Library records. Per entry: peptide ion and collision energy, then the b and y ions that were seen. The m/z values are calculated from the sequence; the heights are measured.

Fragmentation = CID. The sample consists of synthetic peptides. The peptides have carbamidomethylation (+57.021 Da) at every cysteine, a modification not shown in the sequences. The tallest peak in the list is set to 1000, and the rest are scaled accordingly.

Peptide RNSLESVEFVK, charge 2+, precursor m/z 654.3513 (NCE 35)
[246.181, 86] y2,
[271.151, 13] b2,
[300.659, 3] b5(2+),
[311.184, 3] y5(2+),
[344.175, 11] b6(2+),
[354.700, 1] y6(2+),
[358.183, 18] b3,
[393.250, 231] y3,
[393.709, 231] b7(2+),
[419.221, 4] y7(2+),
[458.230, 109] b8(2+),
[471.267, 39] b4,
[519.279, 12] y9(2+),
[522.292, 133] y4,
[531.764, 41] b9(2+),
[576.301, 11] y10(2+),
[581.299, 18] b10(2+),
[600.310, 239] b5,
[621.361, 62] y5,
[687.342, 91] b6,
[708.393, 128] y6,
[786.410, 246] b7,
[837.435, 22] y7,
[915.453, 1000] b8,
[950.519, 19] y8,
[1037.551, 30] y9,
[1062.521, 697] b9,
[1151.594, 49] y10,
[1161.590, 577] b10

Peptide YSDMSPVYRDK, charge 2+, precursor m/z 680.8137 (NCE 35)
[251.103, 30] b2,
[262.140, 17] y2,
[340.690, 2] y5(2+),
[366.130, 209] b3,
[389.216, 66] y6(2+),
[418.241, 77] y3,
[432.732, 51] y7(2+),
[497.170, 20] b4,
[498.253, 245] y8(2+),
[550.247, 7] b9(2+),
[555.766, 240] y9(2+),
[581.304, 142] y4,
[584.202, 74] b5,
[599.282, 207] y10(2+),
[607.761, 16] b10(2+),
[680.373, 1] y5,
[681.255, 1] b6,
[777.425, 1000] y6,
[780.323, 21] b7,
[864.457, 466] y7,
[943.387, 14] b8,
[995.498, 135] y8,
[1099.488, 32] b9,
[1110.525, 77] y9,
[1197.557, 24] y10,
[1214.515, 94] b10

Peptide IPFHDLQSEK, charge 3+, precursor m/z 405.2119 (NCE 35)
[147.113, 32] y1,
[211.144, 108] b2,
[246.127, 37] y4(2+),
[248.139, 50] b4(2+),
[276.155, 178] y2,
[302.669, 58] y5(2+),
[305.653, 176] b5(2+),
[358.213, 42] b3,
[360.182, 180] y6(2+),
[362.195, 224] b6(2+),
[363.187, 192] y3,
[426.224, 114] b7(2+),
[428.712, 281] y7(2+),
[491.246, 289] y4,
[495.271, 57] b4,
[502.246, 1000] y8(2+),
[534.261, 219] b9(2+),
[604.330, 97] y5,
[610.298, 105] b5,
[719.357, 142] y6,
[723.382, 25] b6,
[851.441, 12] b7,
[856.416, 135] y7,
[938.473, 8] b8,
[1003.484, 11] y8

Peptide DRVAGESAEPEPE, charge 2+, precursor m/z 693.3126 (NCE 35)
[245.113, 492] y2,
[272.135, 7] b2,
[358.172, 1] b7(2+),
[371.204, 10] b3,
[374.156, 9] y3,
[393.691, 1] b8(2+),
[442.241, 27] b4,
[458.212, 3] b9(2+),
[471.209, 399] y4,
[499.262, 11] b5,
[506.738, 6] b10(2+),
[571.260, 26] b11(2+),
[600.251, 67] y5,
[619.786, 33] b12(2+),
[628.305, 133] b6,
[635.799, 2] y12(2+),
[671.288, 23] y6,
[715.337, 34] b7,
[758.320, 79] y7,
[786.374, 130] b8,
[887.363, 8] y8,
[915.417, 1000] b9,
[944.384, 30] y9,
[1012.469, 18] b10,
[1015.421, 17] y10,
[1114.490, 5] y11,
[1141.512, 856] b11,
[1238.565, 1] b12

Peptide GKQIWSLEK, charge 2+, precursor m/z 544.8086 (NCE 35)
[186.124, 269] b2,
[214.137, 9] b4(2+),
[276.155, 41] y2,
[307.176, 2] b5(2+),
[314.182, 148] b3,
[331.679, 5] y5(2+),
[350.692, 1] b6(2+),
[389.239, 48] y3,
[427.266, 208] b4,
[452.250, 20] y7(2+),
[471.756, 6] b8(2+),
[476.271, 305] y4,
[516.298, 59] y8(2+),
[613.346, 137] b5,
[662.351, 624] y5,
[700.378, 32] b6,
[775.435, 702] y6,
[813.462, 62] b7,
[903.493, 1000] y7,
[942.504, 148] b8,
[1031.588, 2] y8

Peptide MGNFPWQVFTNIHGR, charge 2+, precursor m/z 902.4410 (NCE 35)
[303.112, 74] b3,
[369.199, 185] y3,
[450.181, 112] b4,
[472.259, 13] y8(2+),
[482.283, 91] y4,
[536.288, 3] y9(2+),
[547.233, 64] b5,
[596.326, 187] y5,
[629.328, 38] y10(2+),
[677.854, 599] y11(2+),
[697.374, 365] y6,
[733.313, 78] b6,
[751.389, 434] y12(2+),
[786.874, 30] b13(2+),
[808.410, 84] y13(2+),
[815.385, 42] b14(2+),
[836.921, 169] y14(2+),
[844.442, 1000] y7,
[861.371, 111] b7,
[943.511, 642] y8,
[960.440, 190] b8,
[1071.569, 321] y9,
[1107.508, 83] b9,
[1208.556, 36] b10,
[1257.649, 141] y10,
[1322.599, 33] b11,
[1354.702, 982] y11,
[1435.683, 104] b12,
[1501.770, 17] y12,
[1572.742, 219] b13,
[1615.813, 6] y13,
[1629.763, 30] b14

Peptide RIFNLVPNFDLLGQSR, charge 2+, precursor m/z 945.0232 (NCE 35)
[262.151, 1] y2,
[270.192, 1] b2,
[390.210, 4] y3,
[417.261, 12] b3,
[447.231, 22] y4,
[468.251, 2] y8(2+),
[525.272, 9] y9(2+),
[531.304, 32] b4,
[551.314, 5] b9(2+),
[560.315, 31] y5,
[608.827, 3] b10(2+),
[623.333, 5] y11(2+),
[644.388, 81] b5,
[665.369, 9] b11(2+),
[673.399, 993] y6,
[721.911, 5] b12(2+),
[743.456, 334] b6,
[750.422, 6] b13(2+),
[788.426, 51] y7,
[810.431, 517] y14(2+),
[814.451, 12] b14(2+),
[840.509, 27] b7,
[954.552, 24] b8,
[1049.537, 13] y9,
[1101.620, 38] b9,
[1146.590, 409] y10,
[1216.647, 1000] b10,
[1245.659, 105] y11,
[1329.731, 55] b11,
[1358.743, 45] y12,
[1442.815, 66] b12,
[1472.786, 20] y13,
[1499.837, 28] b13,
[1619.854, 39] y14,
[1627.896, 22] b14,
[1714.927, 31] b15,
[1732.938, 58] y15

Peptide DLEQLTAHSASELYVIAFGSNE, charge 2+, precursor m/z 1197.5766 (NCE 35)
[349.135, 7] y3,
[358.161, 3] b3,
[406.157, 70] y4,
[486.219, 6] b4,
[553.225, 305] y5,
[577.278, 5] b11(2+),
[599.304, 12] b5,
[624.262, 703] y6,
[641.799, 13] b12(2+),
[698.341, 43] b13(2+),
[700.351, 15] b6,
[737.346, 492] y7,
[771.388, 23] b7,
[779.873, 91] b14(2+),
[812.386, 5] y15(2+),
[829.407, 166] b15(2+),
[836.415, 316] y8,
[847.905, 8] y16(2+),
[885.949, 154] b16(2+),
[898.429, 15] y17(2+),
[908.447, 36] b8,
[921.468, 288] b17(2+),
[995.479, 204] b9,
[999.478, 269] y9,
[1019.000, 14] y19(2+),
[1066.516, 147] b10,
[1083.521, 19] y20(2+),
[1112.562, 125] y10,
[1124.050, 33] b21(2+),
[1140.063, 36] y21(2+),
[1153.548, 69] b11,
[1241.605, 25] y11,
[1282.591, 205] b12,
[1328.637, 54] y12,
[1395.675, 489] b13,
[1399.674, 10] y13,
[1486.706, 6] y14,
[1558.738, 505] b14,
[1623.765, 14] y15,
[1657.807, 727] b15,
[1694.802, 15] y16,
[1770.891, 1000] b16,
[1795.850, 18] y17,
[1841.928, 337] b17,
[1908.934, 3] y18,
[1988.996, 86] b18